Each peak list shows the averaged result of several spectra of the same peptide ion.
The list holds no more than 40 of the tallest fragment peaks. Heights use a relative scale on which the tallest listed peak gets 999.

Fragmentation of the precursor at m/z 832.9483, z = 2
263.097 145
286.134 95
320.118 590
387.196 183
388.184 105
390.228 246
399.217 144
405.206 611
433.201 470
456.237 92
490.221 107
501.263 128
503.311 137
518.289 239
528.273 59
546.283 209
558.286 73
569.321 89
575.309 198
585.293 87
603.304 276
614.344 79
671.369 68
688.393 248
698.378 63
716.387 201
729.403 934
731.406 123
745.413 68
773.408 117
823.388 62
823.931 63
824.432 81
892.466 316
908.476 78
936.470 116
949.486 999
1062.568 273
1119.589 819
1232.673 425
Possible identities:
  FDGILGLGYPEISVGK, 99%
Formula: C78H121N17O23 | Calculated monoisotopic mass: 1663.8821 Da | Share of listed intensity explained: 89%
Annotation: 949.486 y9 | 729.403 y7 | 1119.589 y11 | 405.206 a4 | 320.118 b3 | 433.201 b4 | 1232.673 y12 | 892.466 y8 | 603.304 b6 | 1062.568 y10 | 688.393 a7 | 390.228 y4 | 518.289 a5 | 546.283 b5 | 716.387 b7 | 575.309 a6 | 263.097 b2 | 399.217 internal-DGIL | 503.311 y5 | 773.408 b8 | 936.470 b9 | 286.134 internal-DGI | 585.293 b6-H2O | 824.432 precursor-H2O++ isotope | 614.344 y6-H2O | 908.476 a9 | 745.413 a8 | 698.378 b7-H2O | 823.931 precursor-H2O++ | 528.273 b5-H2O

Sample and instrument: Source organism: Zea mays. Fragmentation: CID.